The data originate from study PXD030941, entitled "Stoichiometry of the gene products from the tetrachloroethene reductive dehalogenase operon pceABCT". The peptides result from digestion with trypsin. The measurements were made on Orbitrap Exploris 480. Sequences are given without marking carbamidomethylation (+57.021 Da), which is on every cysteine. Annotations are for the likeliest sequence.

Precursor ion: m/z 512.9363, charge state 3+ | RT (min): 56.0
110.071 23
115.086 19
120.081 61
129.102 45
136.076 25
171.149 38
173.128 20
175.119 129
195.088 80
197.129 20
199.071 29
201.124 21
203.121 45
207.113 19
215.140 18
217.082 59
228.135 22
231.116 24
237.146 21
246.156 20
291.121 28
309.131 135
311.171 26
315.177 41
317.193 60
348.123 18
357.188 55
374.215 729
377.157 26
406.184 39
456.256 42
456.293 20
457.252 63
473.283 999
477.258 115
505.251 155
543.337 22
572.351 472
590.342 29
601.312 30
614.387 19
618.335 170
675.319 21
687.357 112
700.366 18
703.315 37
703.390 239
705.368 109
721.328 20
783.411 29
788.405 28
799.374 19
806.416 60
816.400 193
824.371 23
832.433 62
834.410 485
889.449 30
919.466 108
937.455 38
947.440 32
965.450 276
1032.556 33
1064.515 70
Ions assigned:
110.071: imm(H)
173.128: internal-LS-CO
175.119: y1+
195.088: b2+
197.129: internal-PV
199.071: internal-SE-H2O
201.124: internal-LS
203.121: internal-MV-CO
217.082: internal-SE
228.135: internal-VGA
231.116: internal-MV
237.146: y5++
246.156: y2+
291.121: b3-H2O+
309.131: b3+
311.171: internal-NPV
317.193: y3+
348.123: internal-SEM
357.188: y4-NH3+
374.215: y4+
406.184: b4+
456.256: y5-NH3+
473.283: y5+
477.258: a5+
505.251: b5+
572.351: y6+
590.342: a6+
601.312: b6-NH3+
618.335: b6+
687.357: b7-H2O+
703.390: y7+
705.368: b7+
806.416: a8+
816.400: b8-H2O+
832.433: y8+
834.410: b8+
919.466: y9+
937.455: a9+
947.440: b9-H2O+
965.450: b9+
1032.556: y10+
1064.515: b10+
Ranking:
#1 GHNPVLSEMVVGAAR, probability 99%
Elemental formula: C65H109N21O20S
Monoisotopic mass: 1535.7878 Da
Intensity explained: 89%
Specificity: one end was not made by the enzyme